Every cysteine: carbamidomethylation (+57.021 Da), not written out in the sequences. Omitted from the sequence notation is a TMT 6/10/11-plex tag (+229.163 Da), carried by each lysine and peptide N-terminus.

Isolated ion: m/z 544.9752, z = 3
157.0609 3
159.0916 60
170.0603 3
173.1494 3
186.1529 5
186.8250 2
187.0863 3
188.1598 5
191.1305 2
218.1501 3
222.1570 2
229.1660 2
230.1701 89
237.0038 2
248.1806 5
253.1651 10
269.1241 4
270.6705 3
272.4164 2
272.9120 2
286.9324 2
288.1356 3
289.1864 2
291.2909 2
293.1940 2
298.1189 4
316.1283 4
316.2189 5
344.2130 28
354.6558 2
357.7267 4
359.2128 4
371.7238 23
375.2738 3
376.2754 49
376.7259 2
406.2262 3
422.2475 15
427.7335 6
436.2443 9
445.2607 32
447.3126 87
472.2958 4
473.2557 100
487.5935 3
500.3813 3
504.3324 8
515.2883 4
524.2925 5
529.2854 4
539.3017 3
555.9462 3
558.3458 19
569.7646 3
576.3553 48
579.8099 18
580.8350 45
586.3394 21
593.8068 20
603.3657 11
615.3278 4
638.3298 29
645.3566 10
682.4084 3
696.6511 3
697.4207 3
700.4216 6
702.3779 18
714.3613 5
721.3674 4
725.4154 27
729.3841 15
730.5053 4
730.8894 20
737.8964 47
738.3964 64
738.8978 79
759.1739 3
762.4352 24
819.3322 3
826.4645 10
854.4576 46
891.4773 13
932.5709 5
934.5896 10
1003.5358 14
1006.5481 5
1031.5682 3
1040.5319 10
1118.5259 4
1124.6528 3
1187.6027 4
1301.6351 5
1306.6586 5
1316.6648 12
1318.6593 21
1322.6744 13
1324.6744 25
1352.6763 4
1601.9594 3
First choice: NEIREWEAK
How sure: almost certain
Monoisotopic mass: 1631.9037 Da
Bonds covered: 8 of 8
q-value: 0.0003
Protein: Sorting nexin-2 (SNX2, O60749)
Location: 448-456
Neutral mass: 1631.904 Da
Residues the ladder does not order: none
Fragment matches:
473.2557,b2
230.1701,intact tag
447.3126,y2
159.0916,imm W
376.2754,y1
576.3553,y3
854.4576,b5-NH3
580.8350,y7++
445.2607,a2
344.2130,b1
725.4154,b4-NH3
762.4352,y4
371.7238,b4++
586.3394,b3
593.8068,b7++
558.3458,a3
891.4773,y5
1040.5319,b6-NH3
645.3566,y8++
436.2443,b5++
427.7335,b5-NH3++
316.2189,a1
524.2925,y6++
529.2854,b6++
515.2883,y6-H2O++
316.1283,internal EW
298.1189,internal EW-H2O
288.1356,internal EW-CO
539.3017,precursor-NH3+++

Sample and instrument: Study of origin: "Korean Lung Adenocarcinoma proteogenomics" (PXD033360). Organism(s): Homo sapiens. The digestion used trypsin. The instrument in this experiment was Q Exactive; ions were fragmented by HCD.